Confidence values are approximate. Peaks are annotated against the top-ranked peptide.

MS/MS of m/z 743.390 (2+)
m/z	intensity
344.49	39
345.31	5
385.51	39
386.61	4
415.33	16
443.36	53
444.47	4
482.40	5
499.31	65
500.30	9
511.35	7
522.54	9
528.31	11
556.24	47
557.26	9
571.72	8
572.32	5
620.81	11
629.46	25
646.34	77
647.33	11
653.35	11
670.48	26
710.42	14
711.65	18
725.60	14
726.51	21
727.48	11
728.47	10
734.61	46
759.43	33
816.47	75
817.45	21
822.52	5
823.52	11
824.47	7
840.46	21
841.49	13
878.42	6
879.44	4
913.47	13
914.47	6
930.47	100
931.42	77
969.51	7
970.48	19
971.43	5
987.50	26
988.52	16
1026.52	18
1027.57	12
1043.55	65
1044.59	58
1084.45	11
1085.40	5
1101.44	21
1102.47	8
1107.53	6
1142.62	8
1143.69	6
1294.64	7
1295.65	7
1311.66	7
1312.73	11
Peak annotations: 499.31 is y4 | 646.34 is y5 | 759.43 is y6 | 816.47 is y7 | 930.47 is y8 | 1043.55 is y9 | 522.54 is y9(2+) | 1142.62 is y10 | 629.46 is y11(2+) | 443.36 is b4 | 556.24 is b5 | 670.48 is b6 | 840.46 is b8 | 987.50 is b9 | 1101.44 is b10 | 1311.66 is b12 | 482.40 is y4-17 | 913.47 is y8-17 | 1026.52 is y9-17 | 653.35 is b6-17 | 710.42 is b7-17 | 822.52 is b8-18 | 823.52 is b8-17 | 969.51 is b9-18 | 970.48 is b9-17 | 1084.45 is b10-17 | 1294.64 is b12-17 | 528.31 is a5 | 734.61 is precursor-18(2+) | 444.47 is b4+i | 500.30 is y4+i | 557.26 is b5+i | 647.33 is y5+i | 817.45 is y7+i | 824.47 is b8-17+i | 841.49 is b8+i | 914.47 is y8-17+i | 931.42 is y8+i | 971.43 is b9-17+i | 988.52 is b9+i | 1027.57 is y9-17+i | 1085.40 is b10-17+i | 1102.47 is b10+i | 1143.69 is y10+i | 1295.65 is b12-17+i
Best match: DLDVLNGLM[Oxidation]NPIR, very high, 99%
Mods: oxidation on M9
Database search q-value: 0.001
Observed mass: 1484.765 Da
Residues whose order the peaks leave open: D1-L2, P11-I12

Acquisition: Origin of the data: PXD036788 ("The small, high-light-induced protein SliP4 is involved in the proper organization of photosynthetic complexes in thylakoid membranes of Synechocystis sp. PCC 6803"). The biological source of the sample is Synechocystis sp. PCC 6803. Protease for the digest: trypsin. The instrument used was LTQ Orbitrap Velos. Expect fragment mass errors of up to 0.5 m/z.